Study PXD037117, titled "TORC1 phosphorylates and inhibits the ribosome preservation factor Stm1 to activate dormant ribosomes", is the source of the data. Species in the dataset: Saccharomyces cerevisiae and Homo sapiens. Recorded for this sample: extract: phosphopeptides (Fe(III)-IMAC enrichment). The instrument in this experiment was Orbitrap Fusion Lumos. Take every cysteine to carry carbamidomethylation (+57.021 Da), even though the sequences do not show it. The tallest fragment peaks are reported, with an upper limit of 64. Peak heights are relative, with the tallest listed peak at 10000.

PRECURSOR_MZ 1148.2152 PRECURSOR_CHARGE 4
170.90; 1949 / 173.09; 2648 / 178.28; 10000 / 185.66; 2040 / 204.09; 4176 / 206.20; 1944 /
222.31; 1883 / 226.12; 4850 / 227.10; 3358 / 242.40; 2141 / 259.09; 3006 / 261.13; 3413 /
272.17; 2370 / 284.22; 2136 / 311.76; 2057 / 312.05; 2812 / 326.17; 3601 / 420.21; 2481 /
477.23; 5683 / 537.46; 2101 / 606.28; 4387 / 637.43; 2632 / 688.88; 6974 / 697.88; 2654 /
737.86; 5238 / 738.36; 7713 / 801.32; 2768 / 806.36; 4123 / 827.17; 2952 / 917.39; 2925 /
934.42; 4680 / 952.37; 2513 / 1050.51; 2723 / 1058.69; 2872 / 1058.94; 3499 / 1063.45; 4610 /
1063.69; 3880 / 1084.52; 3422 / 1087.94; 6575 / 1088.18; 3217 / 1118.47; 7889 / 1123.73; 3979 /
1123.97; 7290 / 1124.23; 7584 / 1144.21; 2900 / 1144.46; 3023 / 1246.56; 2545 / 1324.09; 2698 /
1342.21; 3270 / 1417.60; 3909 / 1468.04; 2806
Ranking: no peptide assigned